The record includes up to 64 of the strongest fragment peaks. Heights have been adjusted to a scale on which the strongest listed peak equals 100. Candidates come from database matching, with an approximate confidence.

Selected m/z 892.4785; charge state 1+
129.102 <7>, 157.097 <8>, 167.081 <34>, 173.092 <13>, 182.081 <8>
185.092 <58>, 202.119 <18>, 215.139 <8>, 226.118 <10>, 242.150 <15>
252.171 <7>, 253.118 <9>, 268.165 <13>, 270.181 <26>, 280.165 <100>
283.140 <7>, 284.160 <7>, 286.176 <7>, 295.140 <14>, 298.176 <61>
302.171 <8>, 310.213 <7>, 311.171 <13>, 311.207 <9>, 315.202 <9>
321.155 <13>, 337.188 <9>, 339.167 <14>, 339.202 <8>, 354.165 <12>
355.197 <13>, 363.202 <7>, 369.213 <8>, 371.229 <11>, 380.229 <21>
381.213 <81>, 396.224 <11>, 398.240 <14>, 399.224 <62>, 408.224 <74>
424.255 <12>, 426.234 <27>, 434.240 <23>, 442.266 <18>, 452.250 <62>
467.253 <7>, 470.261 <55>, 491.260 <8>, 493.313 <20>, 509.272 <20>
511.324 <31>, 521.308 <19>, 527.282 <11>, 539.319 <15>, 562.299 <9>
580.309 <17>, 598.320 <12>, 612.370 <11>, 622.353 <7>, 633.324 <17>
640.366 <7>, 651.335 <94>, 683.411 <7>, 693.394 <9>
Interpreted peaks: 182.081 (y1 +Y); 253.118 (y2 +A); 354.165 (y3 +T); 467.253 (y4 +I); 651.335 (y6 +PS); 242.150 (b3 +AGI); 339.202 (b4 +P); 426.234 (b5 +S); 539.319 (b6 +I); 640.366 (b7 +T); 633.324 (y6-H2O); 408.224 (b5-H2O); 521.308 (b6-H2O); 622.353 (b7-H2O); 693.394 (b8-H2O); 311.207 (a4); 398.240 (a5); 511.324 (a6); 612.370 (a7); 268.165 (int GIP); 280.165 (int IPS-H2O); 284.160 (int SIT-H2O); 286.176 (int ITA); 298.176 (int IPS); 302.171 (int SIT); 355.197 (int GIPS); 399.224 (int PSIT); 470.261 (int PSITA)
Matches: {"AGIPSITAY": 0.99}
Formula: C41H65N9O13
Monoisotopic mass: 891.4702 Da
Intensity explained: 53%
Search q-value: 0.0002
Protein match: AP-1 complex subunit gamma-1 (AP1G1, O43747)
Residues: 702-710
Taxon: Homo sapiens

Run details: Biological source: Homo sapiens. The sample: extract: HLA-I bound peptides (immunoprecipitation). Was there a digestion step? No, the peptides were measured without protease treatment. MS instrument: Orbitrap Fusion Lumos | fragmentation: HCD.